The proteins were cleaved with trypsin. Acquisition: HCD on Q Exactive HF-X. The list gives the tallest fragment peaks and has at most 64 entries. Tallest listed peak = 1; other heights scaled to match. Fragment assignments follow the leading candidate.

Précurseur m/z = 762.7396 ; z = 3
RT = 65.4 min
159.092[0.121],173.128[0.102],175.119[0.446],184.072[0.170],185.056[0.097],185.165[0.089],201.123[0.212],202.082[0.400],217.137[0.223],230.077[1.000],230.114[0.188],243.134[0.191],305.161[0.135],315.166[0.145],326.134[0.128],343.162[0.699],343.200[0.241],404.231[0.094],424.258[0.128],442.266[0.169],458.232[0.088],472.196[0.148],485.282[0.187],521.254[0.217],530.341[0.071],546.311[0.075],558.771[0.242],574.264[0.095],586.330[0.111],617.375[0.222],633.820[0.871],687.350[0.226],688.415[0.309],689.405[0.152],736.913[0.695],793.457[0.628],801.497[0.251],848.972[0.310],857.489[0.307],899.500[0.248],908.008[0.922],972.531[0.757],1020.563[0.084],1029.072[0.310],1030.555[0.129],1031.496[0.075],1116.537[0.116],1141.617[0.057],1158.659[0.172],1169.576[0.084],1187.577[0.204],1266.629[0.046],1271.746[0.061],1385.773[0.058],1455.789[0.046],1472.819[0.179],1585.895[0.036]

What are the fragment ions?
530.341 [y4]; 617.375 [y5 +S]; 688.415 [y6 +A]; 801.497 [y7 +L]; 1158.659 [y10 +NDK]; 1271.746 [y11 +L]; 1472.819 [y13 +SN]; 736.913 [y13++]; 1585.895 [y14 +I]; 793.457 [y14++]; 857.489 [y15++ +Q]; 908.008 [y16++ +T]; 972.531 [y17++ +E]; 1029.072 [y18++ +L]; 230.077 [b2 +ND]; 343.162 [b3 +L]; 1455.789 [y13-NH3]; 848.972 [y15-NH3++]; 899.500 [y16-NH3++]; 1020.563 [y18-NH3++]; 326.134 [b3-NH3]; 202.082 [a2]; 315.166 [a3]; 173.128 [IS-CO internal]; 201.123 [IS internal]; 230.114 [TQ internal]; 243.134 [LE internal]; 343.200 [TQI internal]

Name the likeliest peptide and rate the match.
NDLETQISNLNDKLASLNRK
Confidence: 0.99